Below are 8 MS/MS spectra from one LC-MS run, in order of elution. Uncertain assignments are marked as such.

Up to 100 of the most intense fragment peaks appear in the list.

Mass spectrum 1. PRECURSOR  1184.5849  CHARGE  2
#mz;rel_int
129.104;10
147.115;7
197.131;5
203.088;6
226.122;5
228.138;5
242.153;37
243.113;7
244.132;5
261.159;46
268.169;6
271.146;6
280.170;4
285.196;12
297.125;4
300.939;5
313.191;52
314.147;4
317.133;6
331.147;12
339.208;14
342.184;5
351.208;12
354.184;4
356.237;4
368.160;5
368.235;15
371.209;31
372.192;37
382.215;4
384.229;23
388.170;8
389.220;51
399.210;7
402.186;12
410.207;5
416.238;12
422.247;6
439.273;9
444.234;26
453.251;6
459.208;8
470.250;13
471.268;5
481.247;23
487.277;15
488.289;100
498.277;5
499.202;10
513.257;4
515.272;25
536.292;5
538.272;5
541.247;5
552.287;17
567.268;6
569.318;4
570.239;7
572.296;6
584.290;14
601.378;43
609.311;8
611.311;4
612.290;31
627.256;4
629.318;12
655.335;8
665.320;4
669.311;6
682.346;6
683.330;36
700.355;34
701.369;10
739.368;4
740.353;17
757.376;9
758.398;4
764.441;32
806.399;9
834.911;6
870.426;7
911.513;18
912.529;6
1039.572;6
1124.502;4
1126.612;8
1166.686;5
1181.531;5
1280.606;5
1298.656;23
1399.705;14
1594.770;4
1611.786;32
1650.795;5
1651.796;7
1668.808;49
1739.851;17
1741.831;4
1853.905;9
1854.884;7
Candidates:
  GALAMANAGPDTN(deam)GSQFYIVQNK - good, 95%
Theoretical neutral mass: 2367.1165 Da | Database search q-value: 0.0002
Fragment assignments: {"488.289": "y_4", "313.191": "b_4", "389.220": "y_3", "1668.808": "y_15", "261.159": "y_2", "601.378": "y_5", "242.153": "b_3", "372.192": "y_3-NH3", "683.330": "b_8-NH3", "700.355": "b_8", "1611.786": "y_14", "764.441": "y_6", "371.209": "y_3-H2O", "612.290": "b_7-NH3", "444.234": "b_5", "515.272": "b_6", "1298.656": "y_11", "911.513": "y_7", "740.353": "b_9-NH3", "552.287": "internal QFYI", "1739.851": "y_16", "487.277": "a_6", "1399.705": "y_12", "285.196": "a_4", "416.238": "a_5", "629.318": "b_7", "129.104": "y_1-H2O", "757.376": "b_9", "1853.905": "y_17", "806.399": "y_14²⁺", "388.170": "internal AMAN", "1126.612": "y_9", "870.426": "y_16²⁺", "1651.796": "y_15-NH3", "243.113": "internal QN", "147.115": "y_1", "317.133": "internal MAN", "203.088": "internal AM", "834.911": "y_15²⁺", "682.346": "b_8-H2O", "1039.572": "y_8", "244.132": "y_2-NH3", "342.184": "internal VQN", "228.138": "internal VQ", "471.268": "y_4-NH3", "1650.795": "y_15-H2O", "226.122": "internal AGP", "611.311": "b_7-H2O", "1594.770": "y_14-NH3", "739.368": "b_9-H2O"}

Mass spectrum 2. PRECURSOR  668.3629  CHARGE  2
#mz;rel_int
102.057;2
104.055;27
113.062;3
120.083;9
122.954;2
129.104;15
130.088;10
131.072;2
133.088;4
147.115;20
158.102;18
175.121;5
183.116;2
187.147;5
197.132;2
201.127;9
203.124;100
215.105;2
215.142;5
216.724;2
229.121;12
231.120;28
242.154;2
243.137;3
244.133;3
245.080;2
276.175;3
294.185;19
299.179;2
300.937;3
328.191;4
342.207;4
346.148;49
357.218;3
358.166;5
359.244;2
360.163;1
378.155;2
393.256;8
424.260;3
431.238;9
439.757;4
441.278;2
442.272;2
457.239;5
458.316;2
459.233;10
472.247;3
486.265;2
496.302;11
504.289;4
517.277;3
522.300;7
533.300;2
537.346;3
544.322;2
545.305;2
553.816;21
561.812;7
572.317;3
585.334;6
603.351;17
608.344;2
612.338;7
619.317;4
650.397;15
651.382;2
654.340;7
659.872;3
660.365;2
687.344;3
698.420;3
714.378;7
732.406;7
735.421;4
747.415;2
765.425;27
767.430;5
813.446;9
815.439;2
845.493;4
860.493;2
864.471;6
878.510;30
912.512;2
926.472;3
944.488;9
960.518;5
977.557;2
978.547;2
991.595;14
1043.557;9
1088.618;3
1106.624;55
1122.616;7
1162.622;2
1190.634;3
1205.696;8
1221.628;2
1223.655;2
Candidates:
  IDELENYVLAR at M+1 - good, 90%
Theoretical neutral mass: 1333.6878 Da | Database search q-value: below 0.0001 | Source protein: ATP-dependent helicase/deoxyribonuclease subunit B (addB, A0A2X0QQK9)
Fragment assignments: {"229.121": "b_2", "201.127": "a_2", "864.471": "y_7", "175.121": "y_1", "358.166": "b_3", "735.421": "y_6", "977.557": "y_8", "458.316": "y_4", "1221.628": "y_10", "359.244": "y_3", "102.057": "E immonium"}

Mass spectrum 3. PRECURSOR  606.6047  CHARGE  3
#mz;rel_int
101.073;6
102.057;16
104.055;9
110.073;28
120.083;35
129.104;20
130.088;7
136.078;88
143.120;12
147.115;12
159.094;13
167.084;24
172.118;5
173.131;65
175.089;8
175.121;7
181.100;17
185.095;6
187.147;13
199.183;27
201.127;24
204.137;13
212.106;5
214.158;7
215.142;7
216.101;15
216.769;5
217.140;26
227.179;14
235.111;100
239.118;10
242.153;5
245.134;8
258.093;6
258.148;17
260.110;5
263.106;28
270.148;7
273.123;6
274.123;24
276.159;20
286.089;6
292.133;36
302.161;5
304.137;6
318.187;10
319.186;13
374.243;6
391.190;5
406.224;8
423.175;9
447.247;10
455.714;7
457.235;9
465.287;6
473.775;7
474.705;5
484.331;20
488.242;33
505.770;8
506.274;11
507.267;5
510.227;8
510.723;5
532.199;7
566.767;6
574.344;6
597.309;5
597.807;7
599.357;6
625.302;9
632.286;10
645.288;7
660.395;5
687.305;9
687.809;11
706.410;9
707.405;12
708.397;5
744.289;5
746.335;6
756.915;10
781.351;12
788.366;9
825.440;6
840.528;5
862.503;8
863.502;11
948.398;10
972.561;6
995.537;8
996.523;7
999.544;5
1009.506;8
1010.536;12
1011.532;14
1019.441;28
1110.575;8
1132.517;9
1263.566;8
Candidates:
  DFYQMIAC(cam)YHPDEK at M+1 - firm, 99%
Theoretical neutral mass: 1815.7596 Da | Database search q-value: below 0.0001
Fragment assignments: {"235.111": "a_2", "136.078": "Y immonium", "120.083": "F immonium", "488.242": "y_4", "263.106": "b_2", "1019.441": "y_8", "110.073": "H immonium", "276.159": "y_2", "129.104": "y_1-H2O", "258.148": "y_2-H2O", "102.057": "E immonium", "147.115": "y_1", "687.809": "y_11-NH3²⁺", "948.398": "y_7", "632.286": "y_10²⁺", "687.305": "y_11-H2O²⁺", "1132.517": "y_9", "788.366": "y_6", "625.302": "y_5", "104.055": "M immonium", "423.175": "internal YQM", "510.227": "y_8²⁺", "1263.566": "y_10", "130.088": "y_1-NH3", "566.767": "y_9²⁺", "101.073": "Q immonium", "474.705": "y_7²⁺", "391.190": "y_3"}

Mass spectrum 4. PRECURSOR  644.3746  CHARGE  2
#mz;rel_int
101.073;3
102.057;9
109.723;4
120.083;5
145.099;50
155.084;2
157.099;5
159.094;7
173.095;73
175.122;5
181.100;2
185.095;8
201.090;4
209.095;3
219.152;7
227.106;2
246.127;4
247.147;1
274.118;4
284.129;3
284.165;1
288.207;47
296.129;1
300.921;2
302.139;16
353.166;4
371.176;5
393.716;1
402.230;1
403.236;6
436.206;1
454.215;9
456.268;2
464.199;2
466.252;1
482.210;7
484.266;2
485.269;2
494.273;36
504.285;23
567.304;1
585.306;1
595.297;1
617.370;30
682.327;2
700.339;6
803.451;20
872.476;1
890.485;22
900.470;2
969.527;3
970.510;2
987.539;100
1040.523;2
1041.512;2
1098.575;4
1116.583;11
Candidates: unassigned

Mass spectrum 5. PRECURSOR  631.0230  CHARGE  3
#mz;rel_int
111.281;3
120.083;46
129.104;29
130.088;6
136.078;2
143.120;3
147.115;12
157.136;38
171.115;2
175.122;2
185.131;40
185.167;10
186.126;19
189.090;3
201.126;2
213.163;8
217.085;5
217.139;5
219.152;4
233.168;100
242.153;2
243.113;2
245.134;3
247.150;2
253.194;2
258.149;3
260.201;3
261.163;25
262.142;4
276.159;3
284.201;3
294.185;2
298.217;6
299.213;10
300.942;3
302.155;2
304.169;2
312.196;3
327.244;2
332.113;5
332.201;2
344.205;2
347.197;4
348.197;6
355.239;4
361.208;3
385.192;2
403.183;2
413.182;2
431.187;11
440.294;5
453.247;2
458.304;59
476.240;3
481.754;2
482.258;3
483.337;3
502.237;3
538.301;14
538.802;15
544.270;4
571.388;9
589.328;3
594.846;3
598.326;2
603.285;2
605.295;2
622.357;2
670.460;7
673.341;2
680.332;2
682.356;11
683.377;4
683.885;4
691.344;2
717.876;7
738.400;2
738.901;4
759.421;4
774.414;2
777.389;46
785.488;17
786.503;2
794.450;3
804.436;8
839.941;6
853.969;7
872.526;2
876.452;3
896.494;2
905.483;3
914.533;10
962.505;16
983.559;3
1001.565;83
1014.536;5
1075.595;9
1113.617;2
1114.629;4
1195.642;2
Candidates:
  ALVNQGIGHELGILDVDK - firm, 99%
Theoretical neutral mass: 1890.0211 Da | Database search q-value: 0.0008 | Source protein: L-lactate dehydrogenase (ldhL, A0A2X0QLU9)
Fragment assignments: {"1001.565": "y_9", "185.131": "b_2", "157.136": "a_2", "129.104": "y_1-H2O", "147.115": "y_1", "804.436": "y_15²⁺", "853.969": "y_16²⁺", "130.088": "y_1-NH3", "1114.629": "b_11-H2O", "683.885": "y_13²⁺ iso1", "738.901": "y_14-NH3²⁺", "262.142": "y_2", "683.377": "y_13²⁺", "476.240": "y_4", "983.559": "y_9-H2O", "361.208": "y_3", "284.201": "b_3", "589.328": "y_5", "1195.642": "y_11", "598.326": "y_11²⁺", "872.526": "y_8", "738.400": "y_14-H2O²⁺"}

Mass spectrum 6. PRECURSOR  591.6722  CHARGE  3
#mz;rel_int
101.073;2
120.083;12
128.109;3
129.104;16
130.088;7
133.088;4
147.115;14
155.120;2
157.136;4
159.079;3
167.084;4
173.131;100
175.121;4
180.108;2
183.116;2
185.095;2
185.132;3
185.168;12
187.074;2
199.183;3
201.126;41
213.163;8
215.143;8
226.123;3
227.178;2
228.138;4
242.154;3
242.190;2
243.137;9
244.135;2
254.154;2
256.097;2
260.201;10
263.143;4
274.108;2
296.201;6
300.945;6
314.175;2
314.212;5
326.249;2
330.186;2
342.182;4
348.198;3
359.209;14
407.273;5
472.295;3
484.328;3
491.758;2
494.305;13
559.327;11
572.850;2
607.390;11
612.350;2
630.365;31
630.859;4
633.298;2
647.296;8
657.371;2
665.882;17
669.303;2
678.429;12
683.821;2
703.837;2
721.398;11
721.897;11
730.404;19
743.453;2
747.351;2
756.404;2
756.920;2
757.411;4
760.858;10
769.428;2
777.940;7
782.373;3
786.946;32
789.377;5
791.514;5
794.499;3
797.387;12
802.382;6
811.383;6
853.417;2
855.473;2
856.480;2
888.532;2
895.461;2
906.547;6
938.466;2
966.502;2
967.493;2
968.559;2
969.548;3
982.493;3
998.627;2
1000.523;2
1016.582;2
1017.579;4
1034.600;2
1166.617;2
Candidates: unknown

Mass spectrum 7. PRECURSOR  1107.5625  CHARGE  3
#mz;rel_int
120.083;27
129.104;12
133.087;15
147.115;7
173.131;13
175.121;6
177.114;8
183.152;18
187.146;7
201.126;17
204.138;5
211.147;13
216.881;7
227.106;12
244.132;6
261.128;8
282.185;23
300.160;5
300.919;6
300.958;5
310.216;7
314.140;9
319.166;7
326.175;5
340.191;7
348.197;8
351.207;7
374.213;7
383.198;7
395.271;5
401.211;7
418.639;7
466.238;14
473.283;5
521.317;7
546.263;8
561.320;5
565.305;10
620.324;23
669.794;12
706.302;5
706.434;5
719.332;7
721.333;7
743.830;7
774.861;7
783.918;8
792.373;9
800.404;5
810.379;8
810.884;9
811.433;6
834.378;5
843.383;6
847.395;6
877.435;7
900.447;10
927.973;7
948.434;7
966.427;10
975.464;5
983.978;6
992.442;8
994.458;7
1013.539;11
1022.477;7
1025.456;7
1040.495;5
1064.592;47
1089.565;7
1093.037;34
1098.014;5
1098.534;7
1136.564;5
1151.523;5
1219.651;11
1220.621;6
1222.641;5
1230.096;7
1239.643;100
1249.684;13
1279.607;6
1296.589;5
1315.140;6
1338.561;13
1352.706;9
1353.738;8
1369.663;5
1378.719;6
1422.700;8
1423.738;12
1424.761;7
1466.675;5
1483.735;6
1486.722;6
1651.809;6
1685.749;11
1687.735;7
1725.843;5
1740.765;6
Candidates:
  SLFPDTPYRYESGGDPIAIPELTYDQFVK at M+2 - good, 90%
Theoretical neutral mass: 3317.6132 Da | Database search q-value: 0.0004
Fragment assignments: {"1239.643": "y_10", "120.083": "F immonium", "282.185": "internal PIA", "620.324": "y_10²⁺", "201.126": "b_2", "173.131": "a_2", "129.104": "y_1-H2O", "1423.738": "y_12", "1685.749": "b_15", "1013.539": "y_8", "900.447": "y_7", "1352.706": "y_11", "314.140": "internal PDT", "348.197": "b_3", "521.317": "y_4", "948.434": "b_17²⁺", "719.332": "internal PELTYD", "147.115": "y_1", "383.198": "internal GDPI", "340.191": "internal IPE", "843.383": "b_15²⁺", "983.978": "b_18²⁺", "1369.663": "b_11", "326.175": "internal DPI", "834.378": "b_15-H2O²⁺", "395.271": "internal PIAI", "1040.495": "b_19²⁺", "975.464": "b_18-NH3²⁺"}

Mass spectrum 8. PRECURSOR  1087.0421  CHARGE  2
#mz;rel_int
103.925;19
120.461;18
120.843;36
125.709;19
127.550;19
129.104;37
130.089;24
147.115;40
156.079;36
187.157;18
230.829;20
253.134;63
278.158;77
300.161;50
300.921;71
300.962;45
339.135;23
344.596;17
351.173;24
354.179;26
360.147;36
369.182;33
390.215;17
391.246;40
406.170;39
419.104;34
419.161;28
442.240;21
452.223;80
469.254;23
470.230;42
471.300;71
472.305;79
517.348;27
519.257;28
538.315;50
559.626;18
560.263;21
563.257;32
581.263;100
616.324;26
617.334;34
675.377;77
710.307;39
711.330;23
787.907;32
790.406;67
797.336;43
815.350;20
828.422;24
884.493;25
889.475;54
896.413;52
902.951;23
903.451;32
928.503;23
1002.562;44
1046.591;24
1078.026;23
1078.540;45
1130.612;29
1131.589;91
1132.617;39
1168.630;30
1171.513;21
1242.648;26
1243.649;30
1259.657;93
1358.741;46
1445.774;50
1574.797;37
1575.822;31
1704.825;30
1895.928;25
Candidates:
  N(-nh3)GTLTEESVQEIVDHFIMK - fair, 70%
Fragment assignments: {"581.263": "b_6-H2O", "1259.657": "y_10", "1131.589": "y_9", "452.223": "b_5-H2O", "675.377": "y_5", "278.158": "y_2", "790.406": "y_6", "889.475": "y_7", "896.413": "b_9-H2O", "538.315": "y_4", "1445.774": "y_12", "1358.741": "y_11", "1078.540": "p-NH3²⁺", "1002.562": "y_8", "797.336": "b_8-H2O", "470.230": "b_5", "147.115": "y_1", "391.246": "y_3", "710.307": "b_7-H2O", "1574.797": "y_13", "129.104": "y_1-H2O", "360.147": "internal TEE", "369.182": "b_4", "787.907": "y_13²⁺", "903.451": "y_15²⁺ iso1", "1243.649": "y_10-NH3 iso1", "1242.648": "y_10-NH3", "1895.928": "b_17", "351.173": "b_4-H2O", "130.089": "y_1-NH3", "1078.026": "p-H2O²⁺", "902.951": "y_15²⁺", "1171.513": "b_11", "815.350": "b_8"}

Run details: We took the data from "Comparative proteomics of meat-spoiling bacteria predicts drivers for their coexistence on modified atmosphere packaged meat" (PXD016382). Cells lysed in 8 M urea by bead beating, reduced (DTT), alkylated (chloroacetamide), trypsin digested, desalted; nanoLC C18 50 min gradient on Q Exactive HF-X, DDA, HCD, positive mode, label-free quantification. Conditions of this sample: material: bacterial cells; medium: meat simulation medium; time: exponential growth phase. Proteins were digested with trypsin. Acquisition: HCD on Q Exactive HF-X.